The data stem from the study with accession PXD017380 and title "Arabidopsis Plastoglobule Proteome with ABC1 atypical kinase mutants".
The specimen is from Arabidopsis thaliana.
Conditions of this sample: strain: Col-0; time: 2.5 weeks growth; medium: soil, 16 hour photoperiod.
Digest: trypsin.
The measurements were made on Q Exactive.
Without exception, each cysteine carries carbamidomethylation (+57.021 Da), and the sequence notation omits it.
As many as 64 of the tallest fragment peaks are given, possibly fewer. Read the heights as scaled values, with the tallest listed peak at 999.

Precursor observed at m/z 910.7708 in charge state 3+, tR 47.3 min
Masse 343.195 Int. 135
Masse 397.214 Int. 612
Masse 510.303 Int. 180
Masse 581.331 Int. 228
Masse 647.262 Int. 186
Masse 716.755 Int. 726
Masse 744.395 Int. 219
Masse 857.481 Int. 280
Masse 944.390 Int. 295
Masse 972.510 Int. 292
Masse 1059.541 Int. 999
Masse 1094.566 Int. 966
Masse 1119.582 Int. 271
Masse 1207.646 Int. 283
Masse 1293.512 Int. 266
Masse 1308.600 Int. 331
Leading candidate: AVPAEPM(+15.99)SWEVSEELSDLYAIYSK
Confidence: probable
Could also be: nothing close
Mods: oxidation on M7 | Elemental formula: C123H184N26O42S | Precursor mass error: +4.5 ppm | Intensity explained: 42% | Backbone bonds with an ion: 6 of 23 | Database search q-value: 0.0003 | Observed mass: 2729.291 Da | Residues whose order the peaks leave open: A1-L15, A20-I21, Y22-K24
Ions assigned: 1059.541 y9, 397.214 y3, 972.510 y8, 857.481 y7, 581.331 y5, 744.395 y6